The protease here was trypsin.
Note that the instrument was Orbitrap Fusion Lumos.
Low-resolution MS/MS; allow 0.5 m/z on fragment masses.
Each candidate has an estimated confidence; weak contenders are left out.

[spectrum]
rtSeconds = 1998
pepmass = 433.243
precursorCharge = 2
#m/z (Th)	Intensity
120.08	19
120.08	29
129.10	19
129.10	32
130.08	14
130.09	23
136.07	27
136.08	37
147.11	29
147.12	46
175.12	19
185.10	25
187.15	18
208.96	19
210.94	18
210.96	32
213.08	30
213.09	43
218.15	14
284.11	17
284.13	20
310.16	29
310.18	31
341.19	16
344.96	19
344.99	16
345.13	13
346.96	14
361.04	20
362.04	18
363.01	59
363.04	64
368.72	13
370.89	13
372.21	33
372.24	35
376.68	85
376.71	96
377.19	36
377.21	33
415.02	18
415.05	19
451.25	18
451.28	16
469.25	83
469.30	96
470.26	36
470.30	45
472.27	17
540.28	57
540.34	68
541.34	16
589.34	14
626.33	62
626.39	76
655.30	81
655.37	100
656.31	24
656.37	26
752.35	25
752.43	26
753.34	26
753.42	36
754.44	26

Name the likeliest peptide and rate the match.
LPDAPPGAK 0.99

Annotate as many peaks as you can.
m/z 129.10: y1-H2O
m/z 147.12: y1
m/z 218.15: y2
m/z 372.24: y4
m/z 376.71: y8^2+
m/z 469.30: y5
m/z 470.26: y5 isotope
m/z 540.34: y6
m/z 541.34: y6 isotope
m/z 655.37: y7
m/z 656.31: y7 isotope
m/z 752.43: y8

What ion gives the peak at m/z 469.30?
m/z: 469.30 | Ion: y5 | Description: the last 5 residues (PPGAK), charge 1+

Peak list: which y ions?
y1, y2, y4, y5, y6, y7 and y8.

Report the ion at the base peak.
The identity of the m/z 655.37 peak is y7: the last 7 residues (DAPPGAK), charge 1+.